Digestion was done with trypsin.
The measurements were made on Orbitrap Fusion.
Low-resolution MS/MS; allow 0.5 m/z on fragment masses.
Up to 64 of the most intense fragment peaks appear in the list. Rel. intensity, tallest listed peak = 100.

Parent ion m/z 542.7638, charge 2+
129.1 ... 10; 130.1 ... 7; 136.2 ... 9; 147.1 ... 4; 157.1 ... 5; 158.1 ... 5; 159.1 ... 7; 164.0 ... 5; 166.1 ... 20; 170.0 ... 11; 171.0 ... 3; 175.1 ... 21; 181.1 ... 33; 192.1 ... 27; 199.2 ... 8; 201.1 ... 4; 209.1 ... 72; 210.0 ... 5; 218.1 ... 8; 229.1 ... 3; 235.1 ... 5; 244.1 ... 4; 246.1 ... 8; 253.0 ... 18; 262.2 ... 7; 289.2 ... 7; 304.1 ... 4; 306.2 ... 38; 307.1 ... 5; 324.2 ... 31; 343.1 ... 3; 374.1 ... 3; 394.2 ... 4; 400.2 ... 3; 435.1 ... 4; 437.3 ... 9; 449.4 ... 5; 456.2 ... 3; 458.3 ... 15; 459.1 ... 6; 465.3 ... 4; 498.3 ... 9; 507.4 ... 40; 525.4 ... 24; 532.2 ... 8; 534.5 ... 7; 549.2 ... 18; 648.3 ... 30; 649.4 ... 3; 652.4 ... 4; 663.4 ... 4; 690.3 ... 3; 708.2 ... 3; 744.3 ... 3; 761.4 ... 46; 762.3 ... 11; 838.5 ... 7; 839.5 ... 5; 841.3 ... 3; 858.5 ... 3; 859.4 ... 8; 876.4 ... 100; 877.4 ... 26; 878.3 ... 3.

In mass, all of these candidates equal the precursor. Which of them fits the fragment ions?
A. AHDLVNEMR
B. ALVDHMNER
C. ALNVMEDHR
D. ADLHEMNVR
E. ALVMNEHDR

A; AHDLVNEMR. Matched b and y ions per candidate: 11 for A, 4 for B, 2 for C, 6 for D and 2 for E.

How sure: 0.99
Interpreted peaks:
157.1  y1-H2O
158.1  y1-NH3
175.1  y1
181.1  a2
192.1  b2-NH3
209.1  b2
289.2  y2-NH3
306.2  y2
324.2  b3
437.3  b4
498.3  y8-H2O^2+
507.4  y8^2+
532.2  y4-NH3
549.2  y4
648.3  y5
649.4  y5 M+1
744.3  y6-NH3
761.4  y6
859.4  y7-NH3
876.4  y7
877.4  y7 M+1